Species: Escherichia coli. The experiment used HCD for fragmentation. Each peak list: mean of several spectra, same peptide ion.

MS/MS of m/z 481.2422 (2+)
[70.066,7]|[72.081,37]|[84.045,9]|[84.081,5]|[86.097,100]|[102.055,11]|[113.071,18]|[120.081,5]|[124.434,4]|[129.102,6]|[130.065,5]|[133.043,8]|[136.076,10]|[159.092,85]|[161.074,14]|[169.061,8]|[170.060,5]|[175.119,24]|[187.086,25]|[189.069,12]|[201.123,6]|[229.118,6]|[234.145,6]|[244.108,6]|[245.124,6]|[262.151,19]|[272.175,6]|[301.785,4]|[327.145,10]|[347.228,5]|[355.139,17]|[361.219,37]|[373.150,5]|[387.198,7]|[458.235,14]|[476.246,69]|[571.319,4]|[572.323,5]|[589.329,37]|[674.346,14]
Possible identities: {"EGWLDVSR": "very likely, 85%"}
Modified residues: none
Calculated monoisotopic mass: 960.4665 Da
Explained intensity: 74%
Bonds covered: 5 of 7
Order not fixed by the main ion series: E1-W3
Ions assigned:
m/z 175.119: y1 +R
m/z 262.151: y2 +S
m/z 361.219: y3 +V
m/z 476.246: y4 +D
m/z 589.329: y5 +L
m/z 373.150: b3 +EGW
m/z 245.124: y2-NH3
m/z 458.235: y4-H2O
m/z 571.319: y5-H2O
m/z 169.061: b2-H2O
m/z 355.139: b3-H2O
m/z 102.055: a1
m/z 201.123: LD-CO internal
m/z 229.118: LD internal
m/z 244.108: GW internal
m/z 72.081: immonium V
m/z 84.045: immonium E-H2O
m/z 86.097: immonium L/I
m/z 159.092: immonium W